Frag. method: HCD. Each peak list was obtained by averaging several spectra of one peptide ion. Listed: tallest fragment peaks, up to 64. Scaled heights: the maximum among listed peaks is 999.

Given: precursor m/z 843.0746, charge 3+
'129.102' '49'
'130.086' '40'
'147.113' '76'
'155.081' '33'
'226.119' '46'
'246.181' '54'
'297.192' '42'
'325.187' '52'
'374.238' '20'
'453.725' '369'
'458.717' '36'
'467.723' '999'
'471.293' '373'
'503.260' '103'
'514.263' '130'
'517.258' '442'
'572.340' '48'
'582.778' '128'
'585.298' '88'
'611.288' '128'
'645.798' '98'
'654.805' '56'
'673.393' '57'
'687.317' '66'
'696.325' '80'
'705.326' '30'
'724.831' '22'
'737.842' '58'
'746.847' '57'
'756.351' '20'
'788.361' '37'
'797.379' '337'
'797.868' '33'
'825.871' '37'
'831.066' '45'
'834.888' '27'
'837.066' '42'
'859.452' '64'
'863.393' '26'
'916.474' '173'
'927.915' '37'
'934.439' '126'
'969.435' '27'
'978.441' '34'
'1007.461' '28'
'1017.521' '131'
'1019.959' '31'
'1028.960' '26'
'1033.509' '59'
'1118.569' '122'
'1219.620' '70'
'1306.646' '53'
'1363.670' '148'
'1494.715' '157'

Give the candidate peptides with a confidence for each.
IREDAPDHVMGSTTTGGETTPGAVK - very strong, 99%

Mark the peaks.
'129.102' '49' y1-H2O
'130.086' '40' y1-NH3
'147.113' '76' y1
'155.081' '33' int. PG
'226.119' '46' int. PGA
'246.181' '54' y2
'297.192' '42' ?
'325.187' '52' int. PGAV
'374.238' '20' y4
'453.725' '369' ?
'458.717' '36' b8-H2O++
'467.723' '999' b8++
'471.293' '373' y5
'503.260' '103' ?
'514.263' '130' b4
'517.258' '442' b9++
'572.340' '48' y6
'582.778' '128' b10++
'585.298' '88' b5
'611.288' '128' b11++
'645.798' '98' b12-H2O++
'654.805' '56' b12++
'673.393' '57' y7
'687.317' '66' ?
'696.325' '80' b13-H2O++
'705.326' '30' b13++
'724.831' '22' ?
'737.842' '58' ?
'746.847' '57' b14-H2O++
'756.351' '20' ?
'788.361' '37' ?
'797.379' '337' b7
'797.868' '33' b15-NH3++
'825.871' '37' ?
'831.066' '45' ?
'834.888' '27' b16++
'837.066' '42' precursor-H2O+++
'859.452' '64' y9
'863.393' '26' b17++
'916.474' '173' y10
'927.915' '37' b18++
'934.439' '126' b8
'969.435' '27' b19-H2O++
'978.441' '34' b19++
'1007.461' '28' ?
'1017.521' '131' y11
'1019.959' '31' b20-H2O++
'1028.960' '26' b20++
'1033.509' '59' b9
'1118.569' '122' y12
'1219.620' '70' y13
'1306.646' '53' y14
'1363.670' '148' y15
'1494.715' '157' y16

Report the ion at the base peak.
m/z 467.723: b8++, the first 8 residues (IREDAPDH), charge 2+.

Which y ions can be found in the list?
y1, y2, y4, y5, y6, y7, y9, y10, y11, y12, y13, y14, y15 and y16.

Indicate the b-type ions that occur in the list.
b4, b5, b7, b8, b9, b10, b11, b12, b13, b16, b17, b18, b19 and b20.